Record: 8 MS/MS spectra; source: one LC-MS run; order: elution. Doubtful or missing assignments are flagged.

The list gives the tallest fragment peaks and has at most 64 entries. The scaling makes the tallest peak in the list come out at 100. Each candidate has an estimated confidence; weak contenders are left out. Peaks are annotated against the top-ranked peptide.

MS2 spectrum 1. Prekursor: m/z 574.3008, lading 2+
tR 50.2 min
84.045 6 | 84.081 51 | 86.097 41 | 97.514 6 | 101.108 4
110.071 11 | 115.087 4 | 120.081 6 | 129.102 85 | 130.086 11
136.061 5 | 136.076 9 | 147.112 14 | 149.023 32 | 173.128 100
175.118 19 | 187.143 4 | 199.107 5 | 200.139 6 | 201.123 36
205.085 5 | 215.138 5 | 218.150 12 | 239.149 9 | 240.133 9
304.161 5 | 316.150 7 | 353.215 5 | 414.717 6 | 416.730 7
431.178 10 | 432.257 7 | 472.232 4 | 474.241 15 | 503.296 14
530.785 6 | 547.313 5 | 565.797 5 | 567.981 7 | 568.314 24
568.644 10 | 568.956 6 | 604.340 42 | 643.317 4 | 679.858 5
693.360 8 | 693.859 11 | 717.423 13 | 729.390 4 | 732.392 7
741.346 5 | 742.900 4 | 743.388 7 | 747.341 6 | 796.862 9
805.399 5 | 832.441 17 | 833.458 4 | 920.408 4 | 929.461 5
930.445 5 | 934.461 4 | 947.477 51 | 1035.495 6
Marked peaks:
| m/z | ion |
|---|---|
| 84.045 | imm. E-H2O |
| 84.081 | imm. K-NH3 |
| 86.097 | imm. L/I |
| 101.108 | imm. K |
| 173.128 | a2 |
| 175.118 | y1 |
| 187.143 | IT-CO internal |
| 200.139 | AK internal |
| 201.123 | b2 |
| 215.138 | IT internal |
| 304.161 | y2 |
| 316.150 | b3 |
| 416.730 | y7²⁺ |
| 431.178 | b4 |
| 432.257 | y3 |
| 474.241 | y8²⁺ |
| 503.296 | y4 |
| 530.785 | y9²⁺ |
| 604.340 | y5 |
| 717.423 | y6 |
| 929.461 | y8-H2O |
| 930.445 | y8-NH3 |
| 947.477 | y8 |
Sequence: SLN[+0.9840]DITAKER
Chance of being right: 99%
Calculated mass: 1146.5881 Da
Error: -0.9 ppm
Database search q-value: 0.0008
Stretches of unproven order: none

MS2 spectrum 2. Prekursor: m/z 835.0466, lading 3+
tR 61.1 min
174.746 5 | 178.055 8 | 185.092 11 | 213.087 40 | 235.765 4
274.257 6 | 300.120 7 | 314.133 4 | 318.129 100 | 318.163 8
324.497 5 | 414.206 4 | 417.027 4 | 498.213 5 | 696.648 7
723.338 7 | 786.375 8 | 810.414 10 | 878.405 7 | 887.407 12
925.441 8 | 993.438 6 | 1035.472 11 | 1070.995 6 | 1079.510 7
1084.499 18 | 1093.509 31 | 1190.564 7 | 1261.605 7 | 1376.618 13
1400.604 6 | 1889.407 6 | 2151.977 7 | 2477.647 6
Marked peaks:
| m/z | ion |
|---|---|
| 185.092 | PD-CO internal |
| 213.087 | PD internal |
| 300.120 | y3-H2O |
| 314.133 | PDT internal |
| 318.129 | y3 |
| 414.206 | b3 |
| 786.375 | b6 |
| 878.405 | b16-H2O²⁺ |
| 887.407 | b16²⁺ |
| 993.438 | b18²⁺ |
| 1035.472 | b19-NH3²⁺ |
| 1084.499 | b20-H2O²⁺ |
| 1093.509 | b20²⁺ |
| 1190.564 | b10 |
| 1261.605 | b11 |
| 1376.618 | b12 |
| 1400.604 | y14 |
Sequence: EQREKDSVMSAN[+0.9840]GKPDPDTVPDS
Chance of being right: 85%
Also possible: something else - 15%
Calculated mass: 2502.1180 Da
Error: -0.0 ppm
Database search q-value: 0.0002
Stretches of unproven order: E1-R3, E4-D6, S7-M9, G13-D16, P17-D18, T19-V20, P21-S23

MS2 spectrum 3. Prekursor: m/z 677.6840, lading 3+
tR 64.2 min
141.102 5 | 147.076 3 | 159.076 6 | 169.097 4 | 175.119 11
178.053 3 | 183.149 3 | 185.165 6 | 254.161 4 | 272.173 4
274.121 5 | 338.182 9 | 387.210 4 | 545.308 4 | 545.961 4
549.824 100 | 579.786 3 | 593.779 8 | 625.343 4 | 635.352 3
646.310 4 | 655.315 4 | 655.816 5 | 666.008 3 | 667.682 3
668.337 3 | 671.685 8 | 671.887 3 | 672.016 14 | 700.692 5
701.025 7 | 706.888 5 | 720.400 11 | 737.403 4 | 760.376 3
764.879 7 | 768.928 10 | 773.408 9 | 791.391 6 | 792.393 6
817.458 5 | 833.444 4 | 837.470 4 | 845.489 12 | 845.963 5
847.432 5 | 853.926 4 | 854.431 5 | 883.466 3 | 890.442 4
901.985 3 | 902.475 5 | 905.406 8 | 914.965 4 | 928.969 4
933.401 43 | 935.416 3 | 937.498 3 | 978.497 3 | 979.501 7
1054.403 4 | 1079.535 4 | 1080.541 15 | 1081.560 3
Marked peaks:
| m/z | ion |
|---|---|
| 147.076 | a2 |
| 175.119 | y1 |
| 254.161 | PR internal |
| 338.182 | y2 |
| 549.824 | y9²⁺ |
| 593.779 | b13²⁺ |
| 635.352 | y5 |
| 671.685 | prec-H2O³⁺ |
| 672.016 | prec-NH3³⁺ |
| 706.888 | y13²⁺ |
| 833.444 | y16-NH3²⁺ |
| 845.489 | y7 |
| 847.432 | b18²⁺ |
| 905.406 | a11 |
| 928.969 | b19²⁺ |
| 933.401 | b11 |
Sequence: SSSSGGRGGAEPRPLPLSYR
Chance of being right: 90%
Calculated mass: 2030.0293 Da
Error: +0.4 ppm
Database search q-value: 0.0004
Stretches of unproven order: S1-R7, G8-E11, P12-R13, P14-L15, P16-S18

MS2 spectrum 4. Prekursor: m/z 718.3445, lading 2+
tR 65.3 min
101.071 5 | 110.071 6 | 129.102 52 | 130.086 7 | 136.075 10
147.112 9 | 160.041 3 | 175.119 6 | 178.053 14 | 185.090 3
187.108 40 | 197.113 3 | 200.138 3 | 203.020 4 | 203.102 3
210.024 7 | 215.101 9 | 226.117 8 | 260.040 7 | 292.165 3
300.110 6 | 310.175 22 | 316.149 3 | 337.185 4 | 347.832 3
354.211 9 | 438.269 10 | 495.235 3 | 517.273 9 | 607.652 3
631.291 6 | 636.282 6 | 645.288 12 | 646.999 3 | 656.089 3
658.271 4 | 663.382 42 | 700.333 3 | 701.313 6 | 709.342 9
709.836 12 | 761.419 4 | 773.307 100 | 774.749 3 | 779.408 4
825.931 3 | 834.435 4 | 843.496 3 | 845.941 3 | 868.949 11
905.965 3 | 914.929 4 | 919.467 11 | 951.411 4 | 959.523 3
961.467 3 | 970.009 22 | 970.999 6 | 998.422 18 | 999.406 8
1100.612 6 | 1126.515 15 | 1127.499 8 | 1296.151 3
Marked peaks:
| m/z | ion |
|---|---|
| 101.071 | imm. Q |
| 129.102 | y1-H2O |
| 130.086 | y1-NH3 |
| 136.075 | imm. Y |
| 147.112 | y1 |
| 187.108 | VD-CO internal |
| 215.101 | VD internal |
| 226.117 | PQ internal |
| 292.165 | y2-H2O |
| 300.110 | b2 |
| 310.175 | y2 |
| 354.211 | PQK internal |
| 438.269 | y3 |
| 517.273 | PQKY internal |
| 636.282 | b10-H2O²⁺ |
| 645.288 | b10²⁺ |
| 658.271 | b5 |
| 663.382 | y5 |
| 709.342 | prec-H2O²⁺ |
| 709.836 | prec-NH3²⁺ |
| 773.307 | b6 |
| 998.422 | b8 |
| 1126.515 | b9 |
Sequence: C[+39.9949]RMQVDPQKYK
Chance of being right: 75%
Also possible: something else - 25%

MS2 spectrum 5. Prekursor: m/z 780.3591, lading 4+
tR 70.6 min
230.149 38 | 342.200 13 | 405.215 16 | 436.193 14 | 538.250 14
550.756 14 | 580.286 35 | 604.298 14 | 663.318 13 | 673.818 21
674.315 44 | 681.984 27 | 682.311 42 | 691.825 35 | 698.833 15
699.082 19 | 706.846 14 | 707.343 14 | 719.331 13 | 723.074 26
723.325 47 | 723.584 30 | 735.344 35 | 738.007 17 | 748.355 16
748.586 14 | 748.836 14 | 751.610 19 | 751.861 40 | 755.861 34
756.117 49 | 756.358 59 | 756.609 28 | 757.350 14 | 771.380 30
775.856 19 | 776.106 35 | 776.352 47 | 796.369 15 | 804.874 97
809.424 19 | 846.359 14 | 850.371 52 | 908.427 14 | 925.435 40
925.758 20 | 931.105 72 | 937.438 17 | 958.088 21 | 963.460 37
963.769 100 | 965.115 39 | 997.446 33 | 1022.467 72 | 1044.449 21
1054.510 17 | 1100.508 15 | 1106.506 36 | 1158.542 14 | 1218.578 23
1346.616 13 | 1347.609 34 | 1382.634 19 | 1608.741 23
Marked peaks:
| m/z | ion |
|---|---|
| 230.149 | b2 |
| 405.215 | b8-H3PO4²⁺ |
| 436.193 | PGSGH internal |
| 538.250 | b10²⁺ |
| 550.756 | y9²⁺ |
| 604.298 | y5 |
| 663.318 | y12²⁺ |
| 681.984 | y20³⁺ |
| 691.825 | y13²⁺ |
| 706.846 | b15-H3PO4²⁺ |
| 707.343 | b15-H3PO4²⁺+i |
| 719.331 | b22³⁺ |
| 723.074 | y28⁴⁺ |
| 723.325 | y28⁴⁺+i |
| 735.344 | y6 |
| 738.007 | y22³⁺ |
| 755.861 | prec-H3PO4⁴⁺ |
| 756.117 | prec-H3PO4⁴⁺+i |
| 756.358 | y14²⁺ |
| 775.856 | prec-H2O⁴⁺ |
| 776.106 | prec-NH3⁴⁺ |
| 776.352 | prec-NH3⁴⁺+i |
| 796.369 | y15-NH3²⁺ |
| 804.874 | y15²⁺ |
| 809.424 | b8-H3PO4 |
| 850.371 | y7 |
| 925.435 | b20-H3PO4²⁺ |
| 963.460 | y8 |
| 963.769 | y28³⁺ |
| 997.446 | y29³⁺ |
| 1022.467 | y20²⁺ |
| 1100.508 | y9 |
| 1106.506 | y22²⁺ |
| 1347.609 | y27-H3PO4²⁺ |
| 1382.634 | y13 |
| 1608.741 | y15 |
Sequence: KTPEGRAS[+79.9663]PAPGSGHPEGPGAHLDMNSLDR
Chance of being right: 85%
Also possible: something else - 15%
Calculated mass: 3117.4088 Da
Error: -0.5 ppm
Stretches of unproven order: P3-S8, P9-A10, P11-H15, P19-A21, N26-R30

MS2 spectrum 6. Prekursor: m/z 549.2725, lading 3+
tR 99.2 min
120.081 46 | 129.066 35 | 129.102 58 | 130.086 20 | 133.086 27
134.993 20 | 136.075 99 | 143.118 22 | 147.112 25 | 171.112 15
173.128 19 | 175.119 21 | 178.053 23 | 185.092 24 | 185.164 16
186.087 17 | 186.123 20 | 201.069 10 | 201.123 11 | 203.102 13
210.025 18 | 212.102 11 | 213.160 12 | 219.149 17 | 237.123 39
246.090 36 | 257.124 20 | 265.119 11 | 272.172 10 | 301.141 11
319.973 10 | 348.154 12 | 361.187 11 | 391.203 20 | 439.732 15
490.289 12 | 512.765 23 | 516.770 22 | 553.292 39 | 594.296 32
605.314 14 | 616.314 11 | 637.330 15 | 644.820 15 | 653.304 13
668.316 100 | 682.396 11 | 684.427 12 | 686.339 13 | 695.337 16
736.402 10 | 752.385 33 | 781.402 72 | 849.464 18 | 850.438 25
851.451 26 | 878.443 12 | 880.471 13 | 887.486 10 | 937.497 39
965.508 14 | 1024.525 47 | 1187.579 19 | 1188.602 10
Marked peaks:
| m/z | ion |
|---|---|
| 120.081 | imm. F |
| 129.066 | b2 |
| 129.102 | y1-H2O |
| 130.086 | y1-NH3 |
| 136.075 | imm. Y |
| 147.112 | y1 |
| 185.092 | TT-H2O internal |
| 185.164 | VI-CO internal |
| 186.087 | GQ internal |
| 203.102 | TT internal |
| 213.160 | VI internal |
| 237.123 | TY-CO internal |
| 257.124 | b3 |
| 265.119 | TY internal |
| 391.203 | y6²⁺ |
| 512.765 | y9²⁺ |
| 553.292 | y4 |
| 594.296 | y10²⁺ |
| 644.820 | y11²⁺ |
| 668.316 | y5 |
| 686.339 | y12-H2O²⁺ |
| 695.337 | y12²⁺ |
| 781.402 | y6 |
| 880.471 | y7 |
| 937.497 | y8 |
| 1024.525 | y9 |
| 1187.579 | y10 |
Sequence: AGQTTYSGVIDCFRK
Chance of being right: 99%
Calculated mass: 1644.7930 Da
Error: +1.6 ppm
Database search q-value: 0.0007
Stretches of unproven order: A1-G2, C12-R14

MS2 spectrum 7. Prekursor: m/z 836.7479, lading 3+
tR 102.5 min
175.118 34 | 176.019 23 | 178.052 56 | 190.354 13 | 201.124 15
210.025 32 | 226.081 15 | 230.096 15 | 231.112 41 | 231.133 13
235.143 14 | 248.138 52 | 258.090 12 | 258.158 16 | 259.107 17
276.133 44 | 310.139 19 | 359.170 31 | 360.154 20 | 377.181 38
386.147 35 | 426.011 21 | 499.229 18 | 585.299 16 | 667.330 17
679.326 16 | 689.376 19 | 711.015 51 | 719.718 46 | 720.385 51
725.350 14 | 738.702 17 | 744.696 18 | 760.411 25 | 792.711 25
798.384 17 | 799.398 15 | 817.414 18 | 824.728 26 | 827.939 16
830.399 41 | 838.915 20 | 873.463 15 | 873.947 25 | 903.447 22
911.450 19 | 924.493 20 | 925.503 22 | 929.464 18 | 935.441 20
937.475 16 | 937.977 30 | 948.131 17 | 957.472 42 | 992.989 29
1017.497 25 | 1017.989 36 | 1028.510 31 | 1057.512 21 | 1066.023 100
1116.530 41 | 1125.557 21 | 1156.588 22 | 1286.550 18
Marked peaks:
| m/z | ion |
|---|---|
| 248.138 | a2 |
| 259.107 | b2-NH3 |
| 276.133 | b2 |
| 310.139 | y2 |
| 359.170 | b3-H2O |
| 360.154 | b3-NH3 |
| 377.181 | b3 |
| 386.147 | PC[+57.0215]Q internal |
| 499.229 | PC[+57.0215]QL internal |
| 585.299 | y4 |
| 667.330 | y11²⁺ |
| 711.015 | y18³⁺ |
| 744.696 | y19³⁺ |
| 830.399 | prec-H2O³⁺ |
| 873.463 | y15²⁺ |
| 924.493 | y7 |
| 925.503 | y7+i |
| 937.475 | y16²⁺ |
| 937.977 | y16²⁺+i |
| 1017.497 | y17²⁺ |
| 1057.512 | y18-NH3²⁺ |
| 1066.023 | y18²⁺ |
| 1116.530 | y19²⁺ |
| 1125.557 | y9 |
Sequence: QFTPC[+57.0215]QLLADHANSPNKKFYQ with an M+1 precursor
Chance of being right: 95%
Calculated mass: 2506.2063 Da
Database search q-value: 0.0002
Stretches of unproven order: Q1-F2, L7-D10, H11-A12, N13-S14, P15-K17, K18-F19, Y20-Q21

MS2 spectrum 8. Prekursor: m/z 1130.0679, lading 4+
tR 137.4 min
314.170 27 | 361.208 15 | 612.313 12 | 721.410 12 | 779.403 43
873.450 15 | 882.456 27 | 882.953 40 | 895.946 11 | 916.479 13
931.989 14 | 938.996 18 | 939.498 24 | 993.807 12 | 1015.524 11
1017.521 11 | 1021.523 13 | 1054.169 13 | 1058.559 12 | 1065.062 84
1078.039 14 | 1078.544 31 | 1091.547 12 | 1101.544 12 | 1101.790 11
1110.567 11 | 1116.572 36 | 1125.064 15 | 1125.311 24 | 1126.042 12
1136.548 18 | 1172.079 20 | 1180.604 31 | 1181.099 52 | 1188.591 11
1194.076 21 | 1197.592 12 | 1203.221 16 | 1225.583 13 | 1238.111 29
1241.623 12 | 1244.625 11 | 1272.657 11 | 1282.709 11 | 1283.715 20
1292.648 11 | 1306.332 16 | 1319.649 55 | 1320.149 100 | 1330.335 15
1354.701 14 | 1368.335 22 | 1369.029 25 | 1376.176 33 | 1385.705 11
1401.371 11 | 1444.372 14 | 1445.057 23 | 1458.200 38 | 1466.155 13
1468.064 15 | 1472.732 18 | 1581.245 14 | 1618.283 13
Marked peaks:
| m/z | ion |
|---|---|
| 612.313 | b10-H2O²⁺ |
| 779.403 | y7 |
| 882.953 | y16²⁺ |
| 1054.169 | y28³⁺ |
| 1110.567 | y10 |
| 1225.583 | y11 |
| 1241.623 | b10 |
| 1354.701 | b11 |
| 1458.200 | y26-NH3²⁺ |
Sequence: VQHYRELLDSLPMDAYTHGC[+57.0215]ILHPELTVDSMIPAYATTR with an M+3 precursor
Chance of being right: 60%
Also possible: something else - 40%

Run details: Species in the dataset: Homo sapiens and Mus musculus. The protease here was trypsin. Mass spectrometer: Q Exactive.